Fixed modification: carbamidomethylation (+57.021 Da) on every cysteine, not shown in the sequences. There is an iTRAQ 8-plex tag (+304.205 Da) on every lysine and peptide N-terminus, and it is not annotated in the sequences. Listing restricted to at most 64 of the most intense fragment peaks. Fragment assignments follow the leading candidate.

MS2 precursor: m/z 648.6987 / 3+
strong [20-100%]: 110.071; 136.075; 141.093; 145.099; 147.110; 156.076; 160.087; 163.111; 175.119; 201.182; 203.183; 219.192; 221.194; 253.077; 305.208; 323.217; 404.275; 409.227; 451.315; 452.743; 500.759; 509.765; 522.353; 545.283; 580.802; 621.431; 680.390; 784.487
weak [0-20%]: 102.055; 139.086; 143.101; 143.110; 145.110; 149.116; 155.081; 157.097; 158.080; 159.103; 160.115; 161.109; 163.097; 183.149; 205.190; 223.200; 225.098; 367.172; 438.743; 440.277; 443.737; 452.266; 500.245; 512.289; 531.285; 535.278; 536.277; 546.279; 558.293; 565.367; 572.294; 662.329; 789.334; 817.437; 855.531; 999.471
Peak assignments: y1 +K = 451.315 | y2 +A = 522.353 | y3 +V = 621.431 | y4 +Y = 784.487 | y5 +A = 855.531 | b2 +FL = 565.367 | b3 +D = 680.390 | b4 +H = 817.437 | b4 2+ = 409.227 | b5 2+ +S = 452.743 | b6 2+ +N = 509.765 | b7 2+ +A = 545.283 | b8 2+ +A = 580.802 | b9 2+ +Y = 662.329 | y7-NH3 2+ = 512.289 | b5-H2O 2+ = 443.737 | b6-H2O 2+ = 500.759 | b7-H2O 2+ = 536.277 | b8-NH3 2+ = 572.294 | HS internal = 225.098 | imm. H = 110.071 | imm. Y = 136.075
Proposed peptide: FLDHSNAAYVAK
Estimated confidence: confident
Modified residues: only the fixed ones
Theoretical neutral mass: 1943.0726 Da
Precursor mass error: +0.8 ppm
Matched intensity: 47%
Backbone bonds with an ion: 10 of 11
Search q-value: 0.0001
Protein: Fatty-acid amide hydrolase 2 (C7M84_015489, A0A3R7SM14)
Protein positions: 390-401
Precursor neutral mass: 1943.074 Da
Residues whose order the peaks leave open: F1-L2

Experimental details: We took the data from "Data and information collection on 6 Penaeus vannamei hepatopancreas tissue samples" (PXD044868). This sample is of Penaeus vannamei origin. Sample conditions: material: hepatopancreas; treatment: white spot syndrome virus infection; time: 12 h post infection. Protein digestion was performed with trypsin. MS used: Q Exactive HF.